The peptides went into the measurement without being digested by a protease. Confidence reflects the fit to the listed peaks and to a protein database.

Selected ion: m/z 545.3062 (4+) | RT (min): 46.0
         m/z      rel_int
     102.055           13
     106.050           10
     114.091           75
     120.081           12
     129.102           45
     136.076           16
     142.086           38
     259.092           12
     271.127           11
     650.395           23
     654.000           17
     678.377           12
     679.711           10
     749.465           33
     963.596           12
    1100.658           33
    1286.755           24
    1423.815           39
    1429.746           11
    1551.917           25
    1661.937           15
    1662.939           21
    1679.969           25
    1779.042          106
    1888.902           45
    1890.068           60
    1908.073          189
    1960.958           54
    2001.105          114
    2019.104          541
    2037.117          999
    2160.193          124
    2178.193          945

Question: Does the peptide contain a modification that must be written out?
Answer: Yes, modified as follows: acetylation on the N-terminus.

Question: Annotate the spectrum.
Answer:
650.395,y5
749.465,y6 +V
963.596,y8 +TL
1100.658,y9 +H
1286.755,y11 +SV
1423.815,y12 +H
1551.917,y13 +K
1679.969,y14 +Q
1779.042,y15 +V
1908.073,y16 +E
2037.117,y17 +E
679.711,y17^3+
142.086,b1 +(+42.01)-V
271.127,b2 +E
1429.746,b12
129.102,y1-18
1662.939,y14-17
1890.068,y16-18
2019.104,y17-18
114.091,a1
2178.193,prec
259.092,int. EE
102.055,imm. E
120.081,imm. F

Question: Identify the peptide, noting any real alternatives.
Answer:
1. (+42.01)-VEEVQKHSVHTLVFRSLK (firm)

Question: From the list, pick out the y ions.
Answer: y5, y6, y8, y9, y11, y12, y13, y14, y15, y16 and y17.